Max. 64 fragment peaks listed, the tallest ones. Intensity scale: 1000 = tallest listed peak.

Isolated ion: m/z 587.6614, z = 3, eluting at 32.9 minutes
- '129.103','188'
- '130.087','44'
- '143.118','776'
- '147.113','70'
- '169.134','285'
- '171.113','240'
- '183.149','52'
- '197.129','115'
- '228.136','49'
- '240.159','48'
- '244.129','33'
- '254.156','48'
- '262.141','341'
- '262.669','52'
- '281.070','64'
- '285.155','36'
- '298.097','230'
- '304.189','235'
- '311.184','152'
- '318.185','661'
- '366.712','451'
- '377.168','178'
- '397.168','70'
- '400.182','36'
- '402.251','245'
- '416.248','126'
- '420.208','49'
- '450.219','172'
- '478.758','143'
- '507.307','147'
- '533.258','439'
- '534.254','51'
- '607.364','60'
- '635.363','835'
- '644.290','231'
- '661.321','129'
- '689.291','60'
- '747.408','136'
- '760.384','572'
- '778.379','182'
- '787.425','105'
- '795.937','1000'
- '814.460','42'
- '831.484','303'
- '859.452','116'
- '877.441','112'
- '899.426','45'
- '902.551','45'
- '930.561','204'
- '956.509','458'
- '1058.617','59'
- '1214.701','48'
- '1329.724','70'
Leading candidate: AVPGRPVQPVVQGVDDK 99%
Modifications: none; Explained intensity: 64%; Backbone bonds with an ion: 10 of 16; Measured neutral mass: 1759.962 Da; Order taken from the database: A1-V2, G4-Q8, G13-V14
Ions assigned:
- '129.103','188' <y1-18>
- '130.087','44' <y1-17>
- '143.118','776' <a2>
- '147.113','70' <y1>
- '169.134','285' <internal VP-28>
- '171.113','240' <b2>
- '183.149','52' <unknown>
- '197.129','115' <internal VP>
- '228.136','49' <internal VQ>
- '240.159','48' <unknown>
- '244.129','33' <y2-18>
- '254.156','48' <unknown>
- '262.141','341' <y2>
- '262.669','52' <unknown>
- '281.070','64' <unknown>
- '285.155','36' <internal VQG>
- '298.097','230' <unknown>
- '304.189','235' <unknown>
- '311.184','152' <internal PGR>
- '318.185','661' <unknown>
- '366.712','451' <unknown>
- '377.168','178' <y3>
- '397.168','70' <unknown>
- '400.182','36' <internal QGVD>
- '402.251','245' <unknown>
- '416.248','126' <unknown>
- '420.208','49' <unknown>
- '450.219','172' <unknown>
- '478.758','143' <y9^2>
- '507.307','147' <internal PGRPV>
- '533.258','439' <y5>
- '534.254','51' <unknown>
- '607.364','60' <unknown>
- '635.363','835' <internal PGRPVQ>
- '644.290','231' <y6-17>
- '661.321','129' <y6>
- '689.291','60' <unknown>
- '747.408','136' <y14^2>
- '760.384','572' <y7>
- '778.379','182' <unknown>
- '787.425','105' <y15-17^2>
- '795.937','1000' <y15^2>
- '814.460','42' <unknown>
- '831.484','303' <unknown>
- '859.452','116' <y8>
- '877.441','112' <unknown>
- '899.426','45' <unknown>
- '902.551','45' <unknown>
- '930.561','204' <unknown>
- '956.509','458' <y9>
- '1058.617','59' <unknown>
- '1214.701','48' <unknown>
- '1329.724','70' <unknown>

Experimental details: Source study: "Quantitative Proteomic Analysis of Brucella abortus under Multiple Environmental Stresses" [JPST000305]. Taxon: Brucella abortus. Conditions of this sample: strain: 104-M; material: cells. The protease here was trypsin. Acquired on Q Exactive.